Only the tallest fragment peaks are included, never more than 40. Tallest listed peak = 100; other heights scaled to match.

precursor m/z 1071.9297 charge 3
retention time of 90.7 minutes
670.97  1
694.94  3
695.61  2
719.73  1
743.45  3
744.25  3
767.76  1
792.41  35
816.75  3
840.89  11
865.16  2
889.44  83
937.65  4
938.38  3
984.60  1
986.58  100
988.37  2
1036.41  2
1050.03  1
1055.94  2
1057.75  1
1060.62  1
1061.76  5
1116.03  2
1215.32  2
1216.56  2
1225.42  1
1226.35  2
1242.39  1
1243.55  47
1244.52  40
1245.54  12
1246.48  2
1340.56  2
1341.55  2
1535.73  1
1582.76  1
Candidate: [TMT6plex]-RVNQSENSVPPPPPPPPPLPPPPPNPIR, highly likely, 90%
Modifications: a TMT 6/10/11-plex tag on the N-terminus
Elemental formula: C145[13C]4H234N39[15N]O39
Calculated mass: 3212.7661 Da
Backbone bonds with an ion: 7 of 27
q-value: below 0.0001
Taxon: Mus musculus
Order taken from the database: R1-V9, P16-R28
Assignments: 889.44 = y17^2+ | 1243.55 = b9 | 1244.52 = b9 M+1 | 792.41 = y15^2+ | 840.89 = y16^2+ | 937.65 = y18^2+ | 816.75 = b13^2+ | 694.94 = y13^2+ | 743.45 = y14^2+ | 865.16 = b14^2+

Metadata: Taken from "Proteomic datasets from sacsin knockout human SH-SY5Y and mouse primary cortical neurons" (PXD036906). The sample was obtained from Mus musculus. The protease here was trypsin. Fragmentation | CID. The fragment scans are low resolution (about ±0.5 m/z).